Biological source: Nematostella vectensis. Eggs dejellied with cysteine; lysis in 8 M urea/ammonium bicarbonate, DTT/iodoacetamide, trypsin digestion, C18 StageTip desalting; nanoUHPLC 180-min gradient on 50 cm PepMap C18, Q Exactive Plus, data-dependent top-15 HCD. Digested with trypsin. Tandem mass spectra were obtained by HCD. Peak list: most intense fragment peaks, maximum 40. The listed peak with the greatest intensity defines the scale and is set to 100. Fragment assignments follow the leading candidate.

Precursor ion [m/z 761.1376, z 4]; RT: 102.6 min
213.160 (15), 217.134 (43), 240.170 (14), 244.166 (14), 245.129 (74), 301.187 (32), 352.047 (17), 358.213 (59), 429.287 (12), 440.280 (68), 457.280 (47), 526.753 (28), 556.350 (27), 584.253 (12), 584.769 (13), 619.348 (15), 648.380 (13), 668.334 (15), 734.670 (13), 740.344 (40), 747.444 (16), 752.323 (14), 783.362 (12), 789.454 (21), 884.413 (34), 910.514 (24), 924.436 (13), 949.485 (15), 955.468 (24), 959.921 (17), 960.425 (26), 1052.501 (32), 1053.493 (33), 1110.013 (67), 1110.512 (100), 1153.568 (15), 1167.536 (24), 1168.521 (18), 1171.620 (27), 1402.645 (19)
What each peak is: 240.17 is a3, 301.19 is y3, 358.21 is int. LPF, 457.28 is int. PFIV, 526.75 is y10 2+, 556.35 is int. PFIVV, 668.33 is y6, 740.34 is y20 3+, 783.36 is y7, 884.41 is y8, 1052.50 is y10, 1110.01 is y20 2+, 1110.51 is y20 2+ isotope
Putative peptide: GPLPFIVVPPGHYC(+57.02)VIENPATDTHEPGK [weak]
Precursor neutral mass: 3040.521 Da